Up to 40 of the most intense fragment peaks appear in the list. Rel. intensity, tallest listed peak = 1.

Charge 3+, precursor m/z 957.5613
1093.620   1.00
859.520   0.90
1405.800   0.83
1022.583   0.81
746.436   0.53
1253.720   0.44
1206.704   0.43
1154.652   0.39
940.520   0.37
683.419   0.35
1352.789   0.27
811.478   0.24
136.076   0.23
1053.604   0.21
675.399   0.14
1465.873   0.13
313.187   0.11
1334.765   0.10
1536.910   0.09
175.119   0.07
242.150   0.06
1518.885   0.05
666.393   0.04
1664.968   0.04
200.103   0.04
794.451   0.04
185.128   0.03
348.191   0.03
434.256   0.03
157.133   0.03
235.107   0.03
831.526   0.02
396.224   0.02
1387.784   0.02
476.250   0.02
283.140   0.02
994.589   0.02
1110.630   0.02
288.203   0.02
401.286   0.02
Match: (tmtpro)-ELQALYALQALVVTLEQPANLLR (very strong)
PTMs: a TMTpro tag on the N-terminus; Theoretical neutral mass: 2869.6602 Da; Bond coverage: 19 of 22; Observed mass: 2869.662 Da; Residues the ladder does not order: L2-Q3, P18-N20
Peak identities: 1093.62 [b7], 859.52 [b5], 1405.80 [b10], 1022.58 [b6], 746.44 [b4], 1253.72 [y11], 1206.70 [b8], 1154.65 [y10], 940.52 [y8], 683.42 [y6], 1352.79 [y12], 811.48 [y7], 136.08 [imm. Y], 1053.60 [y9], 675.40 [b3], 1465.87 [y13], 313.19 [internal LQA], 1334.77 [b9], 1536.91 [y14], 175.12 [y1], 242.15 [internal LQ], 1518.89 [b11], 666.39 [y6-NH3], 1664.97 [y15], 200.10 [internal QA], 794.45 [y7-NH3], 185.13 [internal AL], 348.19 [internal ALY], 434.26 [b1], 157.13 [internal AL-CO], 235.11 [internal YA], 831.53 [a5], 396.22 [internal PANL], 1387.78 [b10-H2O], 476.25 [internal QALY], 283.14 [internal PAN], 994.59 [a6], 288.20 [y2], 401.29 [y3]

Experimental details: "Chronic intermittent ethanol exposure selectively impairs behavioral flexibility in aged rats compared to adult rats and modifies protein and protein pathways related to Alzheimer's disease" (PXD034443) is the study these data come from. Organism: Rattus norvegicus. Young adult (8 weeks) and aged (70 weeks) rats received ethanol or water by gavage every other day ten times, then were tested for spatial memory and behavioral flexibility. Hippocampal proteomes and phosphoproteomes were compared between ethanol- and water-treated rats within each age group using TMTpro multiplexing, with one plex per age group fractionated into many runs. Recorded for this sample: material: hippocampus; time: young adult (8 weeks old at start); tmt mix: ethanol gavage and water gavage rats; fraction: 23. Proteolysis: trypsin. Run on Q Exactive HF.